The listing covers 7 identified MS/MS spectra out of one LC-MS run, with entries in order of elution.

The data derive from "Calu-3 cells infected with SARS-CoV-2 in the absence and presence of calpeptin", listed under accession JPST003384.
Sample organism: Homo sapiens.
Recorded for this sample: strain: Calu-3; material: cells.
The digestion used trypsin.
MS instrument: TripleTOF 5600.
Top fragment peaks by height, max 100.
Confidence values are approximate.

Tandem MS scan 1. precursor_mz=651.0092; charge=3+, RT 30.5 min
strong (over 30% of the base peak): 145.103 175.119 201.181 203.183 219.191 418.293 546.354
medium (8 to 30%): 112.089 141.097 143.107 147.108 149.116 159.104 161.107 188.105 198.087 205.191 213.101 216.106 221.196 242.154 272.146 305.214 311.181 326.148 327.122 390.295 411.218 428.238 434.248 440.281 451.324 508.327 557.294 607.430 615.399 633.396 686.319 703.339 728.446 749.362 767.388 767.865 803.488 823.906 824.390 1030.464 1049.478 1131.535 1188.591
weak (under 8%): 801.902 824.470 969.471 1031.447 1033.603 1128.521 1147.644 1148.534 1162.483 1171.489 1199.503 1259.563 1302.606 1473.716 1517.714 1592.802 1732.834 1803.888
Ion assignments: b1+ (418.293); b2+ (546.354); y1+ (175.119); b3+ (633.396); tag ion (305.214); y5+ (703.339); y3-NH3+ (428.238); a1+ (390.295); y5-NH3+ (686.319); b5+ (803.488); y8-NH3+ (1030.464); b7+ (1033.603); b8+ (1147.644); y9+ (1148.534)
Sequences that fit: {"(itraq8)-LQSIGTENTEENRR": "99%"}
Chemical formula: C72[13C]7H135N26[15N]O30
Intensity explained: 29%
Protein match: Fructose-bisphosphate aldolase A (ALDOA, P04075)
Stretches of unproven order: I4-G5, T6-E7, E10-R13

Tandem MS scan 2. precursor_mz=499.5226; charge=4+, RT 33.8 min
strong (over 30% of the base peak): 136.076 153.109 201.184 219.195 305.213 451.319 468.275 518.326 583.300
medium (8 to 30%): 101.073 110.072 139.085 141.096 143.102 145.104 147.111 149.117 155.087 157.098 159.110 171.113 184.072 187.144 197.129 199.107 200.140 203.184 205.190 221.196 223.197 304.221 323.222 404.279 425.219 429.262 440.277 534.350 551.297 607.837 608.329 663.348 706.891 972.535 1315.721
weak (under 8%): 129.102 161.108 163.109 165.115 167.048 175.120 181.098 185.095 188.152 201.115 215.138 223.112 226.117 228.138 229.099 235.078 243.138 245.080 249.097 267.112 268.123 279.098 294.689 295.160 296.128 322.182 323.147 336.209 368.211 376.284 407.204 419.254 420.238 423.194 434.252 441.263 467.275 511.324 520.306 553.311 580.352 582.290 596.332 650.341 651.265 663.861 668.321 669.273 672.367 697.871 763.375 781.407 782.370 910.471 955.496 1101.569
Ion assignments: b2+ (583.300); Y immonium (136.076); tag ion (305.213); b1+ (468.275); y1+ (451.319); a1+ (440.277); y6++ (551.297); y7++ (607.837); y8+ (1315.721); y4++ (429.262); y5+ (972.535); y9++ (706.891); int. SYR (407.204); b4+ (781.407); y6+ (1101.569); y9-H2O++ (697.871)
Sequences that fit: {"(itraq8)-YDPTIEDSYRK(itraq8)": "99%"}
Chemical formula: C75[13C]14H139N21[15N]2O28
Intensity explained: 33%
Stretches of unproven order: S8-R10

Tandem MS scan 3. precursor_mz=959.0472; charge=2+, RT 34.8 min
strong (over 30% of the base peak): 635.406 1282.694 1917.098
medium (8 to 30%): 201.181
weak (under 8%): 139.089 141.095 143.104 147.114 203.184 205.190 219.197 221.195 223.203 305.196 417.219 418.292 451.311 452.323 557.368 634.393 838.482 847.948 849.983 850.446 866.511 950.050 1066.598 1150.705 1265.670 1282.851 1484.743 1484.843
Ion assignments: p+ (1917.098); y3+ (635.406); b8+ (1282.694); b8-NH3+ (1265.670); b4+ (866.511); y1+ (451.311); p-H2O++ (950.050); b1+ (418.292); b2-NH3+ (557.368)
Sequences that fit: {"(itraq8)-IRYESLTDPSK(itraq8)": "90%"}
Chemical formula: C71[13C]14H141N21[15N]2O26
Intensity explained: 76%
Stretches of unproven order: R2-E4, S5-D8, P9-S10

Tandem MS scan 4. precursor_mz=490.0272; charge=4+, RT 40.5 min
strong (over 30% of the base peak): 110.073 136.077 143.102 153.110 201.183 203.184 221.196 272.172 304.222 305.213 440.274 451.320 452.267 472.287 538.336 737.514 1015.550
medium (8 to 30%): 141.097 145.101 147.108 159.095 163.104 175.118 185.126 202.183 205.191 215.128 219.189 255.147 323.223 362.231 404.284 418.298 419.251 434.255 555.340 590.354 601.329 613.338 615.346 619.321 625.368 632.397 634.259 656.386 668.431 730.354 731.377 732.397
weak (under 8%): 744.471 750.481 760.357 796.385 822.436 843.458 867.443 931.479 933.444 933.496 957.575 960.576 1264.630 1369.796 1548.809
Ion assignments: b3+ (1015.550); y4+ (472.287); y2+ (272.172); tag ion (305.213); b1+ (737.514); y1+ (175.118); y5+ (619.321); y2-NH3+ (255.147); y6+ (732.397); b5++ (613.338); b9++ (843.458)
Sequences that fit: {"(itraq8)-K(itraq8)C(mmts)EPIIM(ox)TVPR": "99%"}
Chemical formula: C71[13C]14H149N21[15N]2O22S3
Intensity explained: 21%
Stretches of unproven order: C2-E3, P4-I5, T8-V9

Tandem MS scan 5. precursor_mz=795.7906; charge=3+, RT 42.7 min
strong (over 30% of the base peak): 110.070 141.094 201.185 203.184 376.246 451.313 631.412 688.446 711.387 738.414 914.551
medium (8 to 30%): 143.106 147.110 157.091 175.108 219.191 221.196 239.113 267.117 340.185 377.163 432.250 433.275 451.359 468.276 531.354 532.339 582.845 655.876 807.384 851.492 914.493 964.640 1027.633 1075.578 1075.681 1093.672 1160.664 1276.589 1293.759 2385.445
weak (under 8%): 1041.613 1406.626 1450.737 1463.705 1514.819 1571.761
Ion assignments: b1+ (376.246); H immonium (110.070); y1+ (451.313); b11++ (711.387); b4+ (631.412); b2+ (433.275); b3+ (532.339); int. PEL (340.185); b9++ (582.845)
Sequences that fit: {"(itraq8)-AGVVGPELHEQLLSAEK(itraq8)": "90%"}
Chemical formula: C92[13C]14H177N27[15N]2O32
Intensity explained: 34%
Protein match: Plectin (PLEC, Q15149)
Stretches of unproven order: G5-H9, E10-Q11, L12-E16

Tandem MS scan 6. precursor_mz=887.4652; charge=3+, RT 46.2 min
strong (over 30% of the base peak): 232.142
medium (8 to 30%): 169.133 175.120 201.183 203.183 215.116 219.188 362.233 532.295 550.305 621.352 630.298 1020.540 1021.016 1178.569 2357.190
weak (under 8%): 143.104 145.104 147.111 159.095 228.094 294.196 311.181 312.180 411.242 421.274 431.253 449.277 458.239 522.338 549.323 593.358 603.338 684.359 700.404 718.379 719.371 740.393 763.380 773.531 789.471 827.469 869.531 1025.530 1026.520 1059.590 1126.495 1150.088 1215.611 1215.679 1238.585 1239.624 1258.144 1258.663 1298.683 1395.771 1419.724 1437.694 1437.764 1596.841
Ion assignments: y2+ (232.142); b4+ (621.352); b1+ (362.233); y5+ (630.298); b3+ (550.305); y2-NH3+ (215.116); b3-H2O+ (532.295); y1+ (175.120); b4-H2O+ (603.338); a2+ (421.274); a4+ (593.358); b10+ (1059.590); b2-H2O+ (431.253); y12-NH3++ (719.371); y22++ (1150.088); y10-NH3+ (1239.624); b5-H2O+ (700.404); y12-NH3+ (1437.694)
Sequences that fit: {"(itraq8)-GSTAPVGGGAFPTIVEREPWDGR": "90%"}
Chemical formula: C111[13C]7H182N33[15N]O36
Intensity explained: 52%
Protein match: Protein disulfide-isomerase A6 (PDIA6, Q15084)
Stretches of unproven order: S2-T3, P5-A10, F11-E18, P19-D21

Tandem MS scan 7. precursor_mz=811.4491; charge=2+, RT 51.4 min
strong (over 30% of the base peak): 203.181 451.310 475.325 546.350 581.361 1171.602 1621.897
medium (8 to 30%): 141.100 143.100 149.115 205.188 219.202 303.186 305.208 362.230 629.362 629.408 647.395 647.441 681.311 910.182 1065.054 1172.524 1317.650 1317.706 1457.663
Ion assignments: b3+ (546.350); y1+ (451.310); b8+ (1171.602); b2+ (475.325); tag ion (305.208); b1+ (362.230); b4+ (647.395)
Sequences that fit: {"(itraq8)-GLATFC(mmts)LDK(itraq8)": "95%"}
Chemical formula: C58[13C]14H120N16[15N]2O19S2
Intensity explained: 36%
Stretches of unproven order: F5-D8